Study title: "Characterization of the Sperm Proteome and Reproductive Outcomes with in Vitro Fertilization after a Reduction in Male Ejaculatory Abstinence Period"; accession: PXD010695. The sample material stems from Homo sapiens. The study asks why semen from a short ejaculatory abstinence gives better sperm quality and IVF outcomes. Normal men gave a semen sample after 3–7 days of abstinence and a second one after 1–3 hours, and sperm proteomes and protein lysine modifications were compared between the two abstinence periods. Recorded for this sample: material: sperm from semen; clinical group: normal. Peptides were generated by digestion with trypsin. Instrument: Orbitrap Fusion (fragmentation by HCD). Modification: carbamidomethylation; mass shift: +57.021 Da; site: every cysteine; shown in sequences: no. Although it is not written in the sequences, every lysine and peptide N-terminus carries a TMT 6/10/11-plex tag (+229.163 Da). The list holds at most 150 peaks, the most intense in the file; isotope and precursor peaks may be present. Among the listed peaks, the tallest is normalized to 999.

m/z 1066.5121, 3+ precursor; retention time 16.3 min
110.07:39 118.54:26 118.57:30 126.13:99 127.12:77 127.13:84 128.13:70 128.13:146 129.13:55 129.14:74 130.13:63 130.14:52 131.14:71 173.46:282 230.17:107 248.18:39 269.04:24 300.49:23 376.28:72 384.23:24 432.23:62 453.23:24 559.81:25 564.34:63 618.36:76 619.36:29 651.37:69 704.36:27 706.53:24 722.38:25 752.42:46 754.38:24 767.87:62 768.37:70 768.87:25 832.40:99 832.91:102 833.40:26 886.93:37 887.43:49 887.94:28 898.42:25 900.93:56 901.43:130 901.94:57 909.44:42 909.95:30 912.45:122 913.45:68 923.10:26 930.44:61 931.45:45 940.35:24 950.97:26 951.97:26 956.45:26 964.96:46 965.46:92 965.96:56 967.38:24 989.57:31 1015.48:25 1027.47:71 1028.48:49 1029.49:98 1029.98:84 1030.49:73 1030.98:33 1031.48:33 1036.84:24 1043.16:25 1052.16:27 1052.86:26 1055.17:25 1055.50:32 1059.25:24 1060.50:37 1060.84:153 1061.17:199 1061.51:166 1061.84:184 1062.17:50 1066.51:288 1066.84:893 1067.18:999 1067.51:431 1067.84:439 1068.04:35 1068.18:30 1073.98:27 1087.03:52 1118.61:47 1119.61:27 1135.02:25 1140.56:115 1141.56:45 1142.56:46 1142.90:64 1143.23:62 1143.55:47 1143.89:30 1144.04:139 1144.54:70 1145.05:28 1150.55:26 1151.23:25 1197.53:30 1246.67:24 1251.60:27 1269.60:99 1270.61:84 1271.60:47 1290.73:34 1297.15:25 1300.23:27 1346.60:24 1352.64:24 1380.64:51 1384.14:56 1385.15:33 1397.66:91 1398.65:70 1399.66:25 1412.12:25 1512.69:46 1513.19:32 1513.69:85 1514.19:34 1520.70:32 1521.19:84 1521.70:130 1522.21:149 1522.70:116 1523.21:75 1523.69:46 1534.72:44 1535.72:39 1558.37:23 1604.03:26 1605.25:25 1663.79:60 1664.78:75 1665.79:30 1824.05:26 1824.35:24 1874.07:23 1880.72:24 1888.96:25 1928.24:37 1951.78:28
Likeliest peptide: SDKAEEQCQEHQELDCTSGMK (99%)
PTMs: only the fixed ones
Chemical formula: C121[13C]12H216N33[15N]3O48S3
Calculated mass: 3196.5043 Da
Mass error: +3.2 ppm
Share of listed intensity explained: 63%
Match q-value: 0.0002
Source protein: A-kinase anchor protein 4 (AKAP4, Q5JQC9)
Measured neutral mass: 3196.514 Da
Order not shown by the fragments: S1-D2, K3-E5, C8-Q9, G19-M20
Identified fragments: 1067.18 prec^3+ iso2, 1066.84 prec^3+ iso1, 1067.51 prec^3+ iso3, 1066.51 prec^3+, 1061.17 prec-NH3^3+ iso1, 1061.84 prec-NH3^3+ iso3, 1061.51 prec-NH3^3+ iso2, 1060.84 prec-NH3^3+, 128.13 tag reporter, 912.45 y6, 1140.56 y8, 230.17 intact tag, 832.91 b10^2+ iso1, 832.40 b10^2+, 126.13 tag reporter, 1269.60 y9, 1029.49 b13^2+, 965.46 b12^2+ iso1, 1397.66 y10, 1029.98 b13^2+ iso1, 1270.61 y9 iso1, 127.13 tag reporter, 127.12 tag reporter, 1664.78 b10 iso1, 129.14 tag reporter, 1030.49 b13^2+ iso2, 376.28 y1, 1027.47 y7, 131.14 tag reporter, 128.13 tag reporter, 768.37 b9^2+ iso1, 651.37 y4, 913.45 y6 iso1, 564.34 y3, 130.13 tag reporter, 767.87 b9^2+, 432.23 b2, 1663.79 b10, 965.96 b12^2+ iso2, 900.93 b11^2+, 129.13 tag reporter, 130.14 tag reporter, 1380.64 y10-NH3, 1028.48 y7 iso1, 1118.61 b6, 1143.55 b15^2+, 1271.60 y9 iso2, 1142.56 y8 iso2, 752.42 y5, 964.96 b12^2+, 1141.56 y8 iso1, 1534.72 y11, 110.07 Imm-H, 1535.72 y11 iso1, 1060.50 prec-H2O^3+, 1030.98 b13^2+ iso3, 989.57 b5, 1665.79 b10 iso2, 1119.61 b6 iso1, 1251.60 y9-H2O, 956.45 b12-NH3^2+, 559.81 b6^2+, 1135.02 b15-NH3^2+, 768.87 b9^2+ iso2, 1246.67 b7